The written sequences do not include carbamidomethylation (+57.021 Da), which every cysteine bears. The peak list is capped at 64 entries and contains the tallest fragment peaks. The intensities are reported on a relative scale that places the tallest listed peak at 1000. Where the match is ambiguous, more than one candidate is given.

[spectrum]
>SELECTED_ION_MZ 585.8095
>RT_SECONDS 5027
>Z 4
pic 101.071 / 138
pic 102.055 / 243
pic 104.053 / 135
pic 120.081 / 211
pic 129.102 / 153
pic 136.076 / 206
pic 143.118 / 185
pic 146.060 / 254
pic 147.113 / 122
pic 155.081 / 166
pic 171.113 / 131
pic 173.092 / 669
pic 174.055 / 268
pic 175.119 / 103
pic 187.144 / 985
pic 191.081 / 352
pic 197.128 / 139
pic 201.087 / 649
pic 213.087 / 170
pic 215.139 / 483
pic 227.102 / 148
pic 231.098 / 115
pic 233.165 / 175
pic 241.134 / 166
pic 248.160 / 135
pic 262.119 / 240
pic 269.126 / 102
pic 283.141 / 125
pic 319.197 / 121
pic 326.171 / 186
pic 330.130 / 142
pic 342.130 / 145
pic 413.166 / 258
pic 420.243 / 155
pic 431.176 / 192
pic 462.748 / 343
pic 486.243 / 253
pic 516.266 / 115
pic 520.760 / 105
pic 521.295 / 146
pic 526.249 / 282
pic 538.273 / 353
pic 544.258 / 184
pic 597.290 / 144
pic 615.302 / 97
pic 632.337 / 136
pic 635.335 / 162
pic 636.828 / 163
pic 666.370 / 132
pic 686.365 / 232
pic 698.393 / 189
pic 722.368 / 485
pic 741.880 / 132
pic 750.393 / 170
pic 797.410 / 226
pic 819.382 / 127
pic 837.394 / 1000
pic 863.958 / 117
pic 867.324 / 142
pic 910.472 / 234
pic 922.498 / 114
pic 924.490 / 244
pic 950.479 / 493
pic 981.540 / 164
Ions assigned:
175.119 y1
538.273 y4
666.370 y5
797.410 y6
981.540 y8
636.828 y10++
686.365 y11++
750.393 y12++
863.958 y14++
632.337 y16+++
215.139 b2
741.880 y12-NH3++
197.128 b2-H2O
187.144 a2
283.141 int(PAN)
101.071 imm(Q)
102.055 imm(E)
104.053 imm(M)
136.076 imm(Y)
What it could be: {"TLSGSPANLQVYQAIMKPHER": "high, 99%"}
Modified residues: none | Elemental formula: C102H166N30O31S | Theoretical neutral mass: 2339.2056 Da | Mass error: +1.4 ppm | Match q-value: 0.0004 | Residues whose order the peaks leave open: T1-L2, S3-S5, P6-A7, N8-L9, Y12-Q13, A14-I15, P18-E20

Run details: The digesting enzyme was trypsin. Fragmentation used: HCD.